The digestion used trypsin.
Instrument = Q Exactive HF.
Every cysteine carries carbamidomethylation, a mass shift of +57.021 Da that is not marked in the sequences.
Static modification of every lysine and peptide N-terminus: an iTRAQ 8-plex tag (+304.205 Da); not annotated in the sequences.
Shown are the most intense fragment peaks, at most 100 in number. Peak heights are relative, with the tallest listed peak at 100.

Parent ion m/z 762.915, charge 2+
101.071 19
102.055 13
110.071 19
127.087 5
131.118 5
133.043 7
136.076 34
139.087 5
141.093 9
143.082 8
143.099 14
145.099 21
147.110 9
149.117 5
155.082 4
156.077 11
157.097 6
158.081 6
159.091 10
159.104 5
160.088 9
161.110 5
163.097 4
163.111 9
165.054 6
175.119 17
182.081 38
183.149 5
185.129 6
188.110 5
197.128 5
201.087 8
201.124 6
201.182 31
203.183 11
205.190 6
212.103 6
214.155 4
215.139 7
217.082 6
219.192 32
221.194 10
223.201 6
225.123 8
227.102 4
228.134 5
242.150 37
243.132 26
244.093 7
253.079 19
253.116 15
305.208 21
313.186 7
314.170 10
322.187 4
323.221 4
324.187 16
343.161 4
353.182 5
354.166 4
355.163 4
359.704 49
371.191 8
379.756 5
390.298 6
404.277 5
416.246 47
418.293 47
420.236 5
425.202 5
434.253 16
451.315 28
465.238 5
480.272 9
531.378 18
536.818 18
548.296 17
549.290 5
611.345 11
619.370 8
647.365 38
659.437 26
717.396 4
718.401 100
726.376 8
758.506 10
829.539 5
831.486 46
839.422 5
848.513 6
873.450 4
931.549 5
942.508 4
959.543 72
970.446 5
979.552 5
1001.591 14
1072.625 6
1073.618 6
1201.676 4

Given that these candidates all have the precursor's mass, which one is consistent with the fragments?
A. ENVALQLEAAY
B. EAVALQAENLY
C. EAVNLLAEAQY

Answer: A
Matching b and y ions: 10 for A, 2 for B and 4 for C.

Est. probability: 99%
Fragment annotation: 718.401 = b4 | 959.543 = b6 | 831.486 = b5 | 647.365 = b3 | 182.081 = y1 | 136.076 = imm(Y) | 101.071 = imm(Q) | 548.296 = b2 | 434.253 = b1 | 253.116 = y2 | 102.055 = imm(E) | 314.170 = internal LEA | 371.191 = internal QLE | 619.370 = a3 | 313.186 = internal ALQ | 1072.625 = b7 | 353.182 = internal QLE-H2O | 931.549 = a6 | 1201.676 = b8 | 942.508 = b6-NH3